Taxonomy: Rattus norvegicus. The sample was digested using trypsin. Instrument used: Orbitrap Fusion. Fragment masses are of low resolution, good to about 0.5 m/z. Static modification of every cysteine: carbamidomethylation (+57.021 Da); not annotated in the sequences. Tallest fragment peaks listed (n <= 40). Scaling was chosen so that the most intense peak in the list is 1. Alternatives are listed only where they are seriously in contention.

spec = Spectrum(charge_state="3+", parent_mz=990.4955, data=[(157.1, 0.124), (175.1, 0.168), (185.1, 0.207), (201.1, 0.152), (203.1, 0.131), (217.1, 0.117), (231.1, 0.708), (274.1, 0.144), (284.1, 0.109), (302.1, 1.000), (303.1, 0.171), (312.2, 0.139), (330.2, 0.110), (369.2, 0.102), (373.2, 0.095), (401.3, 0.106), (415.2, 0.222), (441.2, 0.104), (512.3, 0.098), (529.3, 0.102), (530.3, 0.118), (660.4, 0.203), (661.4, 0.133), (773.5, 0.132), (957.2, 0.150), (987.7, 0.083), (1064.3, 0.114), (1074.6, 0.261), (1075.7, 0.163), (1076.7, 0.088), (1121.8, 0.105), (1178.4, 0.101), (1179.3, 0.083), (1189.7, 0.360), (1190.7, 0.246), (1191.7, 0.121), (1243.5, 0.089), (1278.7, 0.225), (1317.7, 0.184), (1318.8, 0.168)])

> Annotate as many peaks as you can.
b3 at 302.1; b2 at 231.1; y10 at 1189.7; y9 at 1074.6; y10 13C at 1190.7; b4 at 415.2; y5 at 660.4; y11 at 1317.7; y1 at 175.1; y11 13C at 1318.8; y9 13C at 1075.7; y3²⁺ at 201.1; y16²⁺ at 957.2; a3 at 274.1; y6 at 773.5; a2 at 203.1; y1-H2O at 157.1; y18²⁺ at 1064.3; b3-H2O at 284.1; y3 at 401.3; y19²⁺ at 1121.8; y4 at 529.3; y20²⁺ at 1178.4; y4-NH3 at 512.3; y8 at 987.7

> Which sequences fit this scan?
DDAIAELDTLSEESYKDSTLIMQLLR (prob. 99%)